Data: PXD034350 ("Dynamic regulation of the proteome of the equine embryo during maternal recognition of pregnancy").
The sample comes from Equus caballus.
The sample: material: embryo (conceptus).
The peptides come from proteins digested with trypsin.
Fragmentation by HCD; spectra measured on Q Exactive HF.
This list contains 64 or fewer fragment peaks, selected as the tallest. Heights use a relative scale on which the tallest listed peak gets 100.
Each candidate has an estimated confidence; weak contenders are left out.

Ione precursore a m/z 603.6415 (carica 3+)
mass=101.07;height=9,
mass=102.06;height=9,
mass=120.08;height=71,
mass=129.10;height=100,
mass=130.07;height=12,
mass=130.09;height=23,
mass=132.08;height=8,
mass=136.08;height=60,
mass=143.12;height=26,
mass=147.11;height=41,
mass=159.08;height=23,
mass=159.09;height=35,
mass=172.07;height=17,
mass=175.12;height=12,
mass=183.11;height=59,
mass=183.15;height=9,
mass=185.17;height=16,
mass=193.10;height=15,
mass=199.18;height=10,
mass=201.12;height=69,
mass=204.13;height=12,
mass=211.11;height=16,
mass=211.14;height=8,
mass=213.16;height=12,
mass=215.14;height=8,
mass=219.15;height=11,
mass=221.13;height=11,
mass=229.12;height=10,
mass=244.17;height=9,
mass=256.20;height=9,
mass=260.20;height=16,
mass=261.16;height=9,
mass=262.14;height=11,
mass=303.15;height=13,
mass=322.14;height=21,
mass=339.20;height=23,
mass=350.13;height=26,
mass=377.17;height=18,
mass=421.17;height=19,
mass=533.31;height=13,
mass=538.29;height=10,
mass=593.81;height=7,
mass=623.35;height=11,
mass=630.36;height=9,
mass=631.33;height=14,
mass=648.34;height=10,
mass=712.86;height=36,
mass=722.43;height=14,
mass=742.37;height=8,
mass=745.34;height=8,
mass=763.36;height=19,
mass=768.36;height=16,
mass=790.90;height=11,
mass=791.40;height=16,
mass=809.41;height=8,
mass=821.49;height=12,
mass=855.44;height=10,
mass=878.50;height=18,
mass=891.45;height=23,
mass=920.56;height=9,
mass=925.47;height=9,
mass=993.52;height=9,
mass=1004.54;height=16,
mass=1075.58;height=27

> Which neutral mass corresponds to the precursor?
(m/z − 1.00728) × 3 = 1807.903 Da.

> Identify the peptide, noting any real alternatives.
* EVGVYE(+57.02)ALKDDSWLK - 0.90

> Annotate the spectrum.
147.11	y1
260.20	y2
533.31	y4
648.34	y5
763.36	y6
891.45	y7
1004.54	y8
1075.58	y9
538.29	y9²⁺
631.33	y10²⁺
712.86	y11²⁺
790.90	y13²⁺
229.12	b2
129.10	y1-H2O
130.09	y1-NH3
745.34	y6-H2O
211.11	b2-H2O
102.06	a1
201.12	a2
421.17	internal-YE(+57.02)A
136.08	Imm-Y
159.09	Imm-W
791.40	y13²⁺ M+1

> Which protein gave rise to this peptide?
Malate dehydrogenase (MDH1, A0A9L0S5Z4), residues 224 to 238; it is shared, with other genes numbering 1.

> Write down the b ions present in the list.
b2.